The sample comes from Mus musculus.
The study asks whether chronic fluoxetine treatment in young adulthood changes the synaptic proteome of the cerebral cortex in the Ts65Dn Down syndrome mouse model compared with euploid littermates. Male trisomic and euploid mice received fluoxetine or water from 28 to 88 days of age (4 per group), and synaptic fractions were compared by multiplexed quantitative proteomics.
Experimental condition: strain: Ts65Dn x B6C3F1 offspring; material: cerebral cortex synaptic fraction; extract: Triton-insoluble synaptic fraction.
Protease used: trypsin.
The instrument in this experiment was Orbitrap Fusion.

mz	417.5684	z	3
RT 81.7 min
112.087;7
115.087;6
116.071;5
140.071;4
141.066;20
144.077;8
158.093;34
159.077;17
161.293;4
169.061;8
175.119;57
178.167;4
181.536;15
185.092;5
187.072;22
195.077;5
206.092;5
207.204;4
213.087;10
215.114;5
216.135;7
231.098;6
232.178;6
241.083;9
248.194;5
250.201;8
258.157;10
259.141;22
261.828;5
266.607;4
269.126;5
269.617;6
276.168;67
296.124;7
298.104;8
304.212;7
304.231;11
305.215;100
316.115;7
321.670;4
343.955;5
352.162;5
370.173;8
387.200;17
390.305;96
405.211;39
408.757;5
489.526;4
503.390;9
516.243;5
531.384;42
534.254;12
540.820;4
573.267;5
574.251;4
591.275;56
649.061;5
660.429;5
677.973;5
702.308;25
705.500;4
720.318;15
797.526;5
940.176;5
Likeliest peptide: [TMTpro]-LLEGEETR, 99%
Modifications: a TMTpro tag on the N-terminus; Formula: C47[13C]7H92N12[15N]2O19; Matched intensity: 75%; Bond coverage: 6 of 7; Neutral mass: 1249.683 Da; Order not fixed by the main ion series: L1-L2
Explained peaks: 112.087 (imm. R-NH3), 158.093 (y1-NH3), 159.077 (int. EG-CO), 169.061 (int. EG-H2O), 175.119 (y1), 187.072 (int. EG), 213.087 (int. ET-H2O), 231.098 (int. ET), 258.157 (y2-H2O), 259.141 (y2-NH3), 276.168 (y2), 298.104 (int. EGE-H2O), 305.215 (whole tag), 316.115 (int. EGE), 387.200 (y3-H2O), 390.305 (a1), 405.211 (y3), 503.390 (a2), 516.243 (y4-H2O), 531.384 (b2), 534.254 (y4), 573.267 (y5-H2O), 574.251 (y5-NH3), 591.275 (y5), 660.429 (b3), 702.308 (y6-H2O), 720.318 (y6)